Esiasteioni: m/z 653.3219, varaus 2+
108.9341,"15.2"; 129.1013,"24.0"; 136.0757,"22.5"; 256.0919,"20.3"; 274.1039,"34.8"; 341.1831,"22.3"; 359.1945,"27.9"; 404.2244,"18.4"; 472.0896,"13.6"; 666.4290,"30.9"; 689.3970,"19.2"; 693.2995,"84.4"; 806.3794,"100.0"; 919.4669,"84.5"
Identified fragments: 404.2244 [y4], 693.2995 [y6 +C[Propionamide]D], 806.3794 [y7 +L], 919.4669 [y8 +L], 274.1039 [b3 +GTD], 256.0919 [b3-H2O]
Sequence: GTDILLC[Propionamide]DTAGR (40%)
Observed mass: 1304.629 Da

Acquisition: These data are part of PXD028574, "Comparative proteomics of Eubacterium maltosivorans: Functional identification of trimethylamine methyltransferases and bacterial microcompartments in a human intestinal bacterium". Species of origin: Eubacterium maltosivorans. Conditions of this sample: material: cells; medium: basal medium with 2.5 g/L peptone and 2.5 g/L yeast extract; time: late exponential phase. Proteins were subjected to digestion with trypsin. Fragmentation by HCD; spectra measured on Orbitrap Exploris 480.